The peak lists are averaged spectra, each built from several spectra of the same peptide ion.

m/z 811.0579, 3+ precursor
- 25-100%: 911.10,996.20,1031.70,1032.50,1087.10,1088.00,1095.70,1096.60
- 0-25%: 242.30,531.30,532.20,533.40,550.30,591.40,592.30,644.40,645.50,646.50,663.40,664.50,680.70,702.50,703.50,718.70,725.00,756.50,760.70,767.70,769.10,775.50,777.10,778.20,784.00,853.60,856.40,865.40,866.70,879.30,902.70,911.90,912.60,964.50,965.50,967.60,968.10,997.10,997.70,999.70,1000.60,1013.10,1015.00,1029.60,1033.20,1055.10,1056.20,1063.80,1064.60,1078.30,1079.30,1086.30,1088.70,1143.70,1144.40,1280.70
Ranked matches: {"LQQAGIDVSHGLM[+15.9949]M[+15.9949]SEAEQLNK": "confident"}
Modified residues: oxidation on M13 and oxidation on M14
Calculated mass: 2430.1519 Da
Cleavages seen: 11 of 21
Order not fixed by the main ion series: L1-Q2, V8-S9, H10-G11, L12-E16, A17-Q19, N21-K22
Peak identities: y6 702.50; y11^2 663.40; y15^2 853.60; y16^2 911.10; y17^2 967.60; y18^2 996.20; y18^3 664.50; y19^2 1031.70; y20^2 1095.70; b2 242.30; b9 912.60; b16^2 865.40; b19^2 1029.60; b20^2 1086.30; y21-H2O^3 or y21-NH3^3 767.70; y6 M+1 703.50

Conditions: Origin (species): Escherichia coli. The spectra were recorded with CID fragmentation. Expect fragment mass errors of up to 0.5 m/z.